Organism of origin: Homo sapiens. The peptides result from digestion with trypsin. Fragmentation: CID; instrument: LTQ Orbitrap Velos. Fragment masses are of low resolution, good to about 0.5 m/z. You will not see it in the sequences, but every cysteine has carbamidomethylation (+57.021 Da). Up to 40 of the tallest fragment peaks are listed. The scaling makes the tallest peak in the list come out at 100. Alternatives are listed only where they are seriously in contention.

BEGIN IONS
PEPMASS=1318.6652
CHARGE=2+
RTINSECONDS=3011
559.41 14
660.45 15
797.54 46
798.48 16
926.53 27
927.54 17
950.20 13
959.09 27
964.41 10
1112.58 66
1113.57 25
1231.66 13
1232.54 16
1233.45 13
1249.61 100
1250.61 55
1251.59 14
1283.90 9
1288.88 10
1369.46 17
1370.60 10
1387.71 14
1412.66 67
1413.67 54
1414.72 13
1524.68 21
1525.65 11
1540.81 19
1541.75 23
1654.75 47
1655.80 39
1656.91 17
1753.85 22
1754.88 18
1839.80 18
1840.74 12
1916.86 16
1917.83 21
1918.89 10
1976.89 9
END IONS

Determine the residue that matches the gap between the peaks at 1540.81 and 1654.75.
For a gap of 113.94, the match is asparagine (N), with residue mass 114.04.

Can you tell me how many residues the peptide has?
Peptide length = 22 residues.

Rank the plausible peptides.
ATGVLYDYVNKYHWEHTGLTLR
Confidence: high, 99%

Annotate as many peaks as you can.
y5 (559.41), y6 (660.45), y7 (797.54), y7 13C (798.48), y8 (926.53), y8 13C (927.54), y15 2+ (959.09), b9-H2O (964.41), y9 (1112.58), y9 13C (1113.57), b21 2+ or y10-H2O (1231.66), y10-NH3 or y20 2+ (1232.54), y10 (1249.61), y10 13C (1250.61), b12 (1387.71), y11 (1412.66), y11 13C (1413.67), b13 (1524.68), b13 13C (1525.65), y12 (1540.81), y13 (1654.75), y13 13C (1655.80), y14 (1753.85), y14 13C (1754.88), b15 (1839.80), b15 13C (1840.74), y15 (1916.86), y15 13C (1917.83), b16 (1976.89)

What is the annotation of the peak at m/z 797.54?
It is y7 at m/z 797.54: the last 7 residues (HTGLTLR), charge 1+.

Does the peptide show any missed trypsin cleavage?
Yes: after K11 (1 in all).

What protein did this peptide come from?
Apolipoprotein B-100 (APOB, P04114), residues 4077 to 4098.